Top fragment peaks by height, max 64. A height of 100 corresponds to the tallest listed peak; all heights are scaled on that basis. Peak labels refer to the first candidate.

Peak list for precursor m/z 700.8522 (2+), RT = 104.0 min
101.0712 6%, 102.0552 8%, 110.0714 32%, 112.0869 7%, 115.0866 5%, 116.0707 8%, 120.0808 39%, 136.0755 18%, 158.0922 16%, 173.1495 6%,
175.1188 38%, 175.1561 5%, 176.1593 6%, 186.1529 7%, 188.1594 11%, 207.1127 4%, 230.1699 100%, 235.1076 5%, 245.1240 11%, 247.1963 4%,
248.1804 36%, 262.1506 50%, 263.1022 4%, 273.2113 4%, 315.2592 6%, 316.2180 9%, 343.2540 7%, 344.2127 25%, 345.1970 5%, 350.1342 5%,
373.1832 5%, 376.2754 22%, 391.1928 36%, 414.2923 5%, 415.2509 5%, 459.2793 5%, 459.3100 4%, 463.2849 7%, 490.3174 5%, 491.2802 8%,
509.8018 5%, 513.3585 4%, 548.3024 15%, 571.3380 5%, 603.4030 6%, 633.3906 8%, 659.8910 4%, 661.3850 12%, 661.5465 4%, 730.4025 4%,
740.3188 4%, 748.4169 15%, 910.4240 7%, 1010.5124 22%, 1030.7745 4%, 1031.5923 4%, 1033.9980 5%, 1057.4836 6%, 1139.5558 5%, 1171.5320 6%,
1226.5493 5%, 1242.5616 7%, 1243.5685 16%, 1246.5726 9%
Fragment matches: y1 = 175.1188, y2 = 262.1506, y3 = 391.1928, y6 = 740.3188, y8 = 910.4240, y9 = 1057.4836, b1 = 344.2127, b2 = 491.2802, b3 = 548.3024, b4 = 661.3850, b5 = 748.4169, b7 = 1010.5124, b8 = 1139.5558, y1-NH3 = 158.0922, y2-NH3 = 245.1240, y3-H2O = 373.1832, b5-H2O = 730.4025, a1 = 316.2180, a2 = 463.2849, a4 = 633.3906, internal SF-CO = 207.1127, internal SF = 235.1076, internal FD = 263.1022, internal SFD = 350.1342, E immonium = 102.0552, R-NH3 immonium = 112.0869, F immonium = 120.0808, intact tag = 230.1699
Candidates:
1. (tmt)-NFGLSFDESR [99%]
Chemical formula: C59[13C]4H94N15[15N]O20 | Precursor error: -2.6 ppm | Cleavages seen: 8 of 9 | Source protein: Alpha-N-acetylgalactosaminidase (Naga, Q9QWR8) | Observed mass: 1399.690 Da

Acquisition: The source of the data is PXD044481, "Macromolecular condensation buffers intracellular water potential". The specimen is from Mus musculus. Sample conditions: material: primary lung fibroblasts; tmt channels: control, hypoosmotic, hyperosmotic, low temperature, high temperature (duplicates) mixed in one run. Proteins were proteolysed with trypsin. These are HCD spectra acquired on Q Exactive.